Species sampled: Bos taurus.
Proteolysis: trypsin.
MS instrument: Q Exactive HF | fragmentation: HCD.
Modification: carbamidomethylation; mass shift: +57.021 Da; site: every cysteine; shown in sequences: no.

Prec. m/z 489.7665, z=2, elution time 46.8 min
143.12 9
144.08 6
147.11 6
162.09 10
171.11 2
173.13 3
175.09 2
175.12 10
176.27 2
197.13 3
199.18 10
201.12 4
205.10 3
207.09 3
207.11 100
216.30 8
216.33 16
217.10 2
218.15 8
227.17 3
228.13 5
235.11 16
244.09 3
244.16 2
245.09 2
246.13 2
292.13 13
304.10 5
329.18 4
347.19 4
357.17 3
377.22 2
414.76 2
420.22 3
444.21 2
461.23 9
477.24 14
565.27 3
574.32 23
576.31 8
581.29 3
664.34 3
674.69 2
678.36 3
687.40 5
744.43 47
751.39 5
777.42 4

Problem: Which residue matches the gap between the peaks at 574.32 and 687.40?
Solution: Measured gap 113.08 versus residue mass 113.08: a match to leucine or isoleucine (L/I).

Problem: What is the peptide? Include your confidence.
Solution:
1) SFGILNEAK - 99%

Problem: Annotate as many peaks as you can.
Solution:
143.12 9 int. GI-28
144.08 6 ?
147.11 6 y1
162.09 10 ?
171.11 2 int. GI
173.13 3 ?
175.09 2 ?
175.12 10 ?
176.27 2 ?
197.13 3 ?
199.18 10 int. IL-28
201.12 4 y2-17
205.10 3 int. FG
207.09 3 ?
207.11 100 a2
216.30 8 ?
216.33 16 ?
217.10 2 b2-18
218.15 8 y2
227.17 3 int. IL
228.13 5 int. LN
235.11 16 b2
244.09 3 int. NE
244.16 2 ?
245.09 2 ?
246.13 2 ?
292.13 13 b3
304.10 5 ?
329.18 4 y3-18
347.19 4 y3
357.17 3 int. LNE
377.22 2 ?
414.76 2 ?
420.22 3 ?
444.21 2 y4-17
461.23 9 y4
477.24 14 ?
565.27 3 ?
574.32 23 y5
576.31 8 ?
581.29 3 ?
664.34 3 ?
674.69 2 ?
678.36 3 ?
687.40 5 y6
744.43 47 y7
751.39 5 ?
777.42 4 ?

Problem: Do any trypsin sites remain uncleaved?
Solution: No, none.